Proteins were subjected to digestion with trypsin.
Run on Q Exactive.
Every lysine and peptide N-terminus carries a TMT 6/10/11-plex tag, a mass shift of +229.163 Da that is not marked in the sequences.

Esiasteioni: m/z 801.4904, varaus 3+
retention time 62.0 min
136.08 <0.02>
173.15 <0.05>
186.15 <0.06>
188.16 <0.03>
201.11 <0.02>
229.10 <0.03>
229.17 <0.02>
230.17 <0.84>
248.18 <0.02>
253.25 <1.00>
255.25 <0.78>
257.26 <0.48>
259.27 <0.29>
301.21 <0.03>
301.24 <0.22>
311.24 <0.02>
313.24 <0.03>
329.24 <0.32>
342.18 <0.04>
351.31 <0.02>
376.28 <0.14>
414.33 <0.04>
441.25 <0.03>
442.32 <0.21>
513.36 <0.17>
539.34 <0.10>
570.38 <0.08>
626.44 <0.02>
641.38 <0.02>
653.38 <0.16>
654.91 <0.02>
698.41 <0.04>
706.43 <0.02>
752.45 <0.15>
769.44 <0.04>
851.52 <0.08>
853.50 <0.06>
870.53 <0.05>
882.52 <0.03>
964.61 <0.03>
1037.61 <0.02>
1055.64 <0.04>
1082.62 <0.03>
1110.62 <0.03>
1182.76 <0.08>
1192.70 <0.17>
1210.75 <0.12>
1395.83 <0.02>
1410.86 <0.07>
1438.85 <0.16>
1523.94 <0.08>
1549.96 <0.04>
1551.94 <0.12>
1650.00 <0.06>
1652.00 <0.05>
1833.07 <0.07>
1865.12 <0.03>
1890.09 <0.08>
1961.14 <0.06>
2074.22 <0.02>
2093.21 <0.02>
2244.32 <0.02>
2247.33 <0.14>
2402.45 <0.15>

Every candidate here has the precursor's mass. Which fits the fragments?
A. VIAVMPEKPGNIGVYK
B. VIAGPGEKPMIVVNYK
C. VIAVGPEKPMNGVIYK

The answer is B.

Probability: 99%
Fragment annotation:
| m/z | ion |
|---|---|
| 136.08 | imm(Y) |
| 230.17 | whole tag |
| 301.24 | a1 |
| 329.24 | b1 |
| 342.18 | int. PMI |
| 376.28 | y1 |
| 414.33 | a2 |
| 441.25 | int. PMIV |
| 442.32 | b2 |
| 513.36 | b3 |
| 539.34 | y2 |
| 570.38 | b4 |
| 641.38 | int. PGEK |
| 653.38 | y3 |
| 752.45 | y4 |
| 851.52 | y5 |
| 853.50 | b7 |
| 964.61 | y6 |
| 1037.61 | y15++ |
| 1182.76 | a8 |
| 1192.70 | y8 |
| 1210.75 | b8 |
| 1410.86 | a10 |
| 1438.85 | b10 |
| 1523.94 | a11 |
| 1549.96 | y9 |
| 1551.94 | b11 |
| 1833.07 | y12 |
| 1890.09 | y13 |
| 1961.14 | y14 |
| 2074.22 | y15 |
| 2402.45 | p |